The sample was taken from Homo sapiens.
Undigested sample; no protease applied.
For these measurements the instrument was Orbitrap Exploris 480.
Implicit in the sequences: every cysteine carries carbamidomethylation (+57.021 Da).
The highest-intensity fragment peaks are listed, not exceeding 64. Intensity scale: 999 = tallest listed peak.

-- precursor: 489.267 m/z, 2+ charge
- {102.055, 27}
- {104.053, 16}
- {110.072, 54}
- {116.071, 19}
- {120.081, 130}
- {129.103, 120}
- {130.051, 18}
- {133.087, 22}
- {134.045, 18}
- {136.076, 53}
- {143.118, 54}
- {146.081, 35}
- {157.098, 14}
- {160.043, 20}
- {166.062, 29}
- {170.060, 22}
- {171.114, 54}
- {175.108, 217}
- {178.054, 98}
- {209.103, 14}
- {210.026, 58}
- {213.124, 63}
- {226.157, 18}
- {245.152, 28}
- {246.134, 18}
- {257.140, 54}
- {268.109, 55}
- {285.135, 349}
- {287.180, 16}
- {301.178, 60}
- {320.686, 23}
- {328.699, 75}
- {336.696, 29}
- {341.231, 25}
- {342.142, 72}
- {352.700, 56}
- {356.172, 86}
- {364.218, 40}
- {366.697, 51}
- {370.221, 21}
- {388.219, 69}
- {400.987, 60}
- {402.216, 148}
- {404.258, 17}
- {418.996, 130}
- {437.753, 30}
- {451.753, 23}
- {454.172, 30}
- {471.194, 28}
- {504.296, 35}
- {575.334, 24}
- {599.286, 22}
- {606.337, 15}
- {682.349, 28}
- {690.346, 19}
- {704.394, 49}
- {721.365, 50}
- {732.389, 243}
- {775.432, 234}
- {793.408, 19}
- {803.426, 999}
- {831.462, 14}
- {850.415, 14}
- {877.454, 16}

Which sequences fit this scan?
ALRYPMAVG
Certainty: firm

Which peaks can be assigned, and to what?
104.053 [imm M]; 136.076 [imm Y]; 143.118 [int AV-CO]; 157.098 [y2-H2O+]; 171.114 [int AV]; 175.108 [y2+]; 301.178 [b5++]; 341.231 [b3+]; 366.697 [b6++]; 402.216 [b7++]; 451.753 [b8++]; 504.296 [b4+]; 704.394 [a6+]; 732.389 [b6+]; 775.432 [a7+]; 793.408 [y7+]; 803.426 [b7+]

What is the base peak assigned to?
Identity of m/z 803.426: b7+ - the first 7 residues (ALRYPMA), charge 1+.

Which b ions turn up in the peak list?
b3, b4, b5, b6, b7 and b8.